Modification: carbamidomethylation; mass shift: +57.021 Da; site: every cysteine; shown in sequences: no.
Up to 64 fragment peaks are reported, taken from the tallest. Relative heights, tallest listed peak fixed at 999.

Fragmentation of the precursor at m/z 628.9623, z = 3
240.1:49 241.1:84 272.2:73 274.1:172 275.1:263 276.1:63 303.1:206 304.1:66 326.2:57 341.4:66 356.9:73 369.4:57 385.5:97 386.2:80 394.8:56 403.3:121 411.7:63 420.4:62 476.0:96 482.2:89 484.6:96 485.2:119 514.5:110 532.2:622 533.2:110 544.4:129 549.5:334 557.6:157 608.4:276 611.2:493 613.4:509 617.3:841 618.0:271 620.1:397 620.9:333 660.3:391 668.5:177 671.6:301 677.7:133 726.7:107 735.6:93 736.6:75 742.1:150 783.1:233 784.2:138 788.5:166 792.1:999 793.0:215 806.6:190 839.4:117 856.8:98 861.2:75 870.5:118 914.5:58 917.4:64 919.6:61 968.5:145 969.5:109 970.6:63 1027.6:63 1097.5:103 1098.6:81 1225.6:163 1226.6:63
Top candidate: (+26.02)-FELQHGTEEQQEEVR (85%); or something else (15%)
Mass error: +0.1 ppm
Bonds covered: 12 of 14
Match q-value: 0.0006
Source protein: Pre-mRNA-processing factor 6 (PRPF6, O94906)
Species: Homo sapiens
Observed mass: 1883.865 Da
Marked peaks:
mz,ion
274.1,y2
403.3,y3
532.2,y4
660.3,y5
788.5,y6
394.8,y6++
917.4,y7
671.6,y11++
735.6,y12++
792.1,y13++
856.8,y14++
303.1,b2
544.4,b4
341.4,b5++
839.4,b7
420.4,b7++
968.5,b8
1097.5,b9
549.5,b9++
1225.6,b10
613.4,b10++
677.7,b11++
742.1,b12++
806.6,b13++
386.2,y3-NH3
275.1,a2
484.6,b8++ or y12-H2O+++
533.2,y4 M+1
969.5,b8 M+1
1098.6,b9 M+1
1226.6,b10 M+1

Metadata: organism=Homo sapiens. Protein cleavage by trypsin. MS2 resolution: low (0.5 m/z tolerance).